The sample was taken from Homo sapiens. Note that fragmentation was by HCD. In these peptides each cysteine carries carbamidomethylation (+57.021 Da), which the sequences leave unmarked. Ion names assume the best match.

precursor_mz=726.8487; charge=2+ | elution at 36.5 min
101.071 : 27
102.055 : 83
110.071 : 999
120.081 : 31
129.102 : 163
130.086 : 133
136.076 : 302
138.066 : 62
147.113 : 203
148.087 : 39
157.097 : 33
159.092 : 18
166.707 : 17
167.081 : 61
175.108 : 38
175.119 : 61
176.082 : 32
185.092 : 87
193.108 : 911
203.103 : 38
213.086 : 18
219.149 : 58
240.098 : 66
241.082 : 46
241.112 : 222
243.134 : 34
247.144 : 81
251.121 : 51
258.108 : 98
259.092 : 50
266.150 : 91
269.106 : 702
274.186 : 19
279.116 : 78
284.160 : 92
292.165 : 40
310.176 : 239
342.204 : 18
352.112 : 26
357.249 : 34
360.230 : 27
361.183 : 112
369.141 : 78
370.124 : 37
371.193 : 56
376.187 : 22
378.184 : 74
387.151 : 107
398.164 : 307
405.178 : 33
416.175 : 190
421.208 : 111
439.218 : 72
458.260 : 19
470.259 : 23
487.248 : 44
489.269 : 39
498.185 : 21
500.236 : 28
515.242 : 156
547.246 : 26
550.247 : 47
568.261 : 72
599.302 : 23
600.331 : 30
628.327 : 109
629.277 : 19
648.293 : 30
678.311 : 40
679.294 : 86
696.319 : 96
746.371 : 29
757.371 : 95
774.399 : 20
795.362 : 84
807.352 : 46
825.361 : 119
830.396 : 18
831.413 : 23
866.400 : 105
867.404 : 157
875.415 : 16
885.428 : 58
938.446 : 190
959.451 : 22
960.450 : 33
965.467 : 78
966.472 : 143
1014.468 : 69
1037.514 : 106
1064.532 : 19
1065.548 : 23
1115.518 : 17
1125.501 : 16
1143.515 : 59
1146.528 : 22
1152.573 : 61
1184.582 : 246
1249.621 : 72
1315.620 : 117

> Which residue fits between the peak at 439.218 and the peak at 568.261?
That is a gap of 129.043, so it matches glutamate (E) (residue mass 129.043).

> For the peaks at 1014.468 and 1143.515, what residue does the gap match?
The spacing comes out at 129.047. That corresponds to glutamate (E), residue mass 129.043.

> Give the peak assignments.
147.113: y1 +K | 310.176: y2 +Y | 439.218: y3 +E | 568.261: y4 +E | 696.319: y5 +Q | 825.361: y6 +E | 938.446: y7 +L | 1037.514: y8 +V | 1184.582: y9 +F | 1315.620: y10 +M | 269.106: b2 +HM | 416.175: b3 +F | 515.242: b4 +V | 628.327: b5 +L | 757.371: b6 +E | 885.428: b7 +Q | 1014.468: b8 +E | 1143.515: b9 +E | 129.102: y1-H2O | 130.086: y1-NH3 | 292.165: y2-H2O | 421.208: y3-H2O | 550.247: y4-H2O | 678.311: y5-H2O | 679.294: y5-NH3 | 807.352: y6-H2O | 398.164: b3-H2O | 1125.501: b9-H2O | 241.112: a2 | 487.248: a4 | 600.331: a5 | 1115.518: a9 | 219.149: int FV-CO | 240.098: int EQ-H2O | 241.082: int EE-H2O | 243.134: int LE | 247.144: int FV | 251.121: int MF-CO | 258.108: int EQ | 259.092: int EE | 279.116: int MF | 342.204: int VLE | 360.230: int FVL | 369.141: int EQE-H2O | 371.193: int LEQ | 378.184: int MFV | 387.151: int EQE | 470.259: int VLEQ | 489.269: int FVLE | 500.236: int LEQE | 101.071: Imm-Q | 102.055: Imm-E | 110.071: Imm-H | 120.081: Imm-F | 136.076: Imm-Y

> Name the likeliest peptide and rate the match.
HMFVLEQEEYK 99%